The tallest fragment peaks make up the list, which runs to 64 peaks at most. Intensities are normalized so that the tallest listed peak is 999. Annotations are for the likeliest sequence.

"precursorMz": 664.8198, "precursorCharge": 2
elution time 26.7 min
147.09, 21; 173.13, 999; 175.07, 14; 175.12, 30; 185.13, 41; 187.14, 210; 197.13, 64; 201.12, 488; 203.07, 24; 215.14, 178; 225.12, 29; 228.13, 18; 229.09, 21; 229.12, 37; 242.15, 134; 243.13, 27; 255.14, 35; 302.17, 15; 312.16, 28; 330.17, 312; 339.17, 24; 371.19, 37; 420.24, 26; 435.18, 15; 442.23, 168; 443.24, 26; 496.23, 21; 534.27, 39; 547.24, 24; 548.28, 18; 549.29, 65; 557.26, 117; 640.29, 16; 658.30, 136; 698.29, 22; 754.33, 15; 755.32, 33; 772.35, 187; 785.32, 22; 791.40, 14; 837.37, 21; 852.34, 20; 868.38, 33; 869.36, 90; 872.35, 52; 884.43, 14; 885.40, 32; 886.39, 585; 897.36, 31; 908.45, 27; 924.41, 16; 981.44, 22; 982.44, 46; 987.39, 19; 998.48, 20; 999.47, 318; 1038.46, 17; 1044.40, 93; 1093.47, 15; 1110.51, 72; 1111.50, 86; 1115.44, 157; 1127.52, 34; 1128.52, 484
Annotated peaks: 185.13 is y1 +R(+10) | 242.15 is y2 +G | 371.19 is y3 +E | 442.23 is y4 +A | 557.26 is y5 +D | 658.30 is y6 +T | 772.35 is y7 +N | 886.39 is y8 +N | 999.47 is y9 +I | 1128.52 is y10 +E | 201.12 is b2 +TV | 330.17 is b3 +E | 225.12 is y2-NH3 | 640.29 is y6-H2O | 755.32 is y7-NH3 | 868.38 is y8-H2O | 869.36 is y8-NH3 | 435.18 is y8-NH3++ | 982.44 is y9-NH3 | 1110.51 is y10-H2O | 1111.50 is y10-NH3 | 312.16 is b3-H2O | 173.13 is a2 | 302.17 is a3 | 215.14 is internal EI-CO | 228.13 is internal IN | 229.09 is internal NN | 229.12 is internal VE | 243.13 is internal EI
Ranking:
- TVEINNTDAEGR(+10)	near certain
Precursor error: +0.5 ppm; Bonds covered: 10 of 11; Source protein: Probable aminopeptidase NPEPL1 (NPEPL1, Q8NDH3); Protein positions: 335-346; Precursor neutral mass: 1327.625 Da

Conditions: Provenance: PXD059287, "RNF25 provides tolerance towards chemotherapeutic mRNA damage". The sample was obtained from Homo sapiens. SILAC HAP1 lysates (RIPA, 500 mM NaCl, sonication) pooled 1:1:1, acetone precipitated, trypsin digested; diGly antibody or TiO2 enrichment, SCX fractionation, StageTips; nanoLC C18 55 cm, DDA top15 HCD on Orbitrap. Conditions of this sample: strain: HAP1; material: cells; dose: 5 µM; time: 4 hours; extract: diGly (ubiquitin remnant) peptide enrichment. Cleaved with trypsin. Instrument = Q Exactive Plus; fragmentation = HCD.